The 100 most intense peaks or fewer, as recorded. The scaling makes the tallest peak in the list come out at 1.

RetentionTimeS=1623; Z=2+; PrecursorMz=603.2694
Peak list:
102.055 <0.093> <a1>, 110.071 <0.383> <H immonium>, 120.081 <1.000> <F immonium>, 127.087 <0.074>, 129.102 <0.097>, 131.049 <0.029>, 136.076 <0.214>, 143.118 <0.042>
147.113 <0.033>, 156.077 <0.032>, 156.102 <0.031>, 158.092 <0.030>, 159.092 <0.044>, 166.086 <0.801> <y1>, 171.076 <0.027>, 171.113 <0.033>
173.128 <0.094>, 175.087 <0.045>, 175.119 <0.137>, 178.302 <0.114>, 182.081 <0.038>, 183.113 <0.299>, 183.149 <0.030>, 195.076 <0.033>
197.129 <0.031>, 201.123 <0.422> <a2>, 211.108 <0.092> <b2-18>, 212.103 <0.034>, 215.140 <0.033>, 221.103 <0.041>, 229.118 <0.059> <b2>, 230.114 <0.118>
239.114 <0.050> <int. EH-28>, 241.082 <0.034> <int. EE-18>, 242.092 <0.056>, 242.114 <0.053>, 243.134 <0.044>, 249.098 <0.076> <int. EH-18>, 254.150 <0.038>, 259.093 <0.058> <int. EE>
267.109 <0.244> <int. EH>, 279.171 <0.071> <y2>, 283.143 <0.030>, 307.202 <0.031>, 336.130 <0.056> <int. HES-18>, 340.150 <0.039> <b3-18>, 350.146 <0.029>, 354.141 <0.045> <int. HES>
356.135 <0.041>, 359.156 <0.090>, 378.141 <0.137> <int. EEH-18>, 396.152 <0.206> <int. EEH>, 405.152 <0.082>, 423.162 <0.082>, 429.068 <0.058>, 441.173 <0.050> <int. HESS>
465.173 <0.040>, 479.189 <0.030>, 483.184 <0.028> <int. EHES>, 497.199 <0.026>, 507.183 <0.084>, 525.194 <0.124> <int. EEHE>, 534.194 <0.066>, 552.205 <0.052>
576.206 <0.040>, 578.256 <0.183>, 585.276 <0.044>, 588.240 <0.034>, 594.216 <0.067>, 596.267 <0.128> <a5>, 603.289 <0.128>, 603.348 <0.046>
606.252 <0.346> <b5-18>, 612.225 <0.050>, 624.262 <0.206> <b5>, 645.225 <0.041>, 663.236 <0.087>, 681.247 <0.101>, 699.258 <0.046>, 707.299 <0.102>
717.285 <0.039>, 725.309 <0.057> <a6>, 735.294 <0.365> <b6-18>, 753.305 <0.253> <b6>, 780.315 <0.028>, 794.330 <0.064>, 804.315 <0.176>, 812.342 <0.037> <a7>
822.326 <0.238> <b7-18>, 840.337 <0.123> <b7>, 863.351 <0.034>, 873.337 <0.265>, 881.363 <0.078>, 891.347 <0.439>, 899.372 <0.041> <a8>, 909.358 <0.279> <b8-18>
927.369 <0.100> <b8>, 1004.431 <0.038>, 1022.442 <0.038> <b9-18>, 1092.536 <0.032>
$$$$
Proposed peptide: EVEEHESSLF [firm]
Modifications: none
Elemental formula: C52H76N12O21
Monoisotopic mass: 1204.5248 Da
Mass error: -0.5 ppm
Intensity explained: 57%
Backbone bonds with an ion: 6 of 9
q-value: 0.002
From protein: Gelsolin-like domain-containing protein (O3P69_013724, A0AAW0SQ84)
Location: 143-152
Taxon: Scylla paramamosain
Termini: one end was not made by the enzyme
Stretches of unproven order: E1-V2, E3-H5

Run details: The sample under study is from Scylla paramamosain. Protein digestion was performed with trypsin. The instrument was Orbitrap Fusion Lumos, and the fragmentation method was HCD.